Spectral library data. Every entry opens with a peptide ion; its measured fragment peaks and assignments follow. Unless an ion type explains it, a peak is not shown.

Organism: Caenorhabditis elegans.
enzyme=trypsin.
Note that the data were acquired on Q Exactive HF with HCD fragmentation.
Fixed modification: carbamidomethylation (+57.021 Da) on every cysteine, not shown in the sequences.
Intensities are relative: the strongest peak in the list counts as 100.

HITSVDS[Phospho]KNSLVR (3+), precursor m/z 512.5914
110.071 100 immonium H
175.119 28 y1
189.087 5 int TS
223.155 91 a2
251.150 67 b2
274.187 4 y2
352.199 4 b3
387.272 5 y3
393.235 18 y7-H3PO4^2
425.726 15 b8-H3PO4^2
439.227 5 b4
450.749 14 y8-H3PO4^2
474.307 34 y4
479.932 27 precursor-H3PO4^3
500.283 11 y9-H3PO4^2
520.290 11 b5-H2O
538.297 7 b5
588.347 54 y5
594.323 38 y11-H3PO4^2
650.862 11 y12-H3PO4^2
653.323 5 b6
785.458 6 y7-H3PO4
900.484 16 y8-H3PO4
Match confidence: confident

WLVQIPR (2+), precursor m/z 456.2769
70.065 5 immonium P
72.081 12 immonium V
86.096 24 immonium L/I
159.092 64 immonium W
175.119 4 y1
228.135 3 int VQ
255.148 50 y2-NH3
272.175 82 y2
300.170 22 b2
385.254 13 y3
447.761 13 precursor-NH3^2
496.292 6 y4-NH3
513.314 33 y4
612.383 100 y5
725.468 52 y6
Match confidence: confident

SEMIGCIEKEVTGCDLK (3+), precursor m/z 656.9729
147.113 26 y1
189.087 68 a2
217.082 100 b2
260.196 30 y2
331.143 13 int IGC
348.123 23 b3
434.133 4 int TGCD
525.267 4 y9^2
592.277 22 y5
693.324 32 y6
717.329 4 y12-H2O^2
726.341 5 y12^2
754.855 40 y13^2
792.400 17 y7
802.394 4 y14-H2O^2
811.402 26 y14^2
876.923 33 y15^2
921.437 14 y8
1049.534 11 y9
1177.516 4 b10
1178.567 14 y10
1508.720 6 y13
Match confidence: confident